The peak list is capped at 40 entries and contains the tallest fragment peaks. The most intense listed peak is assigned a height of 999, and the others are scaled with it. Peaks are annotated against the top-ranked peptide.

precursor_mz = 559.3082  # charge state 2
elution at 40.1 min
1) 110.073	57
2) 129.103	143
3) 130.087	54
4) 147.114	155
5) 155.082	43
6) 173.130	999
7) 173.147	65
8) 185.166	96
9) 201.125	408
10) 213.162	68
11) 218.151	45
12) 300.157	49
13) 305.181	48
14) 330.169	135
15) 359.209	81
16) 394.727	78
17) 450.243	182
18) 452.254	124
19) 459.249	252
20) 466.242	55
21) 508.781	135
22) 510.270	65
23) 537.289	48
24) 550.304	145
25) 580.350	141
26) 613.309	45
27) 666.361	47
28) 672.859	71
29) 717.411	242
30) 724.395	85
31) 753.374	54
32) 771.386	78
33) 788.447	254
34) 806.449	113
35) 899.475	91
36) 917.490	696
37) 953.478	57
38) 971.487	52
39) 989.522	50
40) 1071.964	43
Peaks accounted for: {"y1": 147.11, "y2": 218.15, "y3": 305.18, "y4": 452.25, "y5": 580.35, "y6": 717.41, "y6(2+)": 359.21, "y7": 788.45, "y7(2+)": 394.73, "y8": 917.49, "y8(2+)": 459.25, "y9(2+)": 508.78, "b2": 201.13, "b3": 330.17, "b6": 666.36, "y1-18": 129.10, "y1-17": 130.09, "y8-18": 899.48, "y8-18(2+)": 450.24, "a2": 173.13, "p-18(2+)": 550.30, "internal VEA": 300.16, "internal EAHK": 466.24, "Imm-H": 110.07}
What it could be:
1. TVEAHKFSAK, confident, 99%
PTMs: none; Calculated mass: 1116.5928 Da; Precursor mass error: +8.1 ppm; Bond coverage: 9 of 9; Peptide ends: one end was not made by the enzyme; Order taken from the database: none

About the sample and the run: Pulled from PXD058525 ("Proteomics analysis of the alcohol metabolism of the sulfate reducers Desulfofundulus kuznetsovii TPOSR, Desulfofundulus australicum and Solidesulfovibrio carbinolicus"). Experimental condition: material: cells; genotype: wild type; treatment: electron donor: ethanol; dose: 20 mM; medium: sulfate basal medium with cobalt and vitamin B12; time: mid-exponential phase. Protein digestion was performed with trypsin. Recorded with HCD fragmentation (instrument: Orbitrap Exploris 480).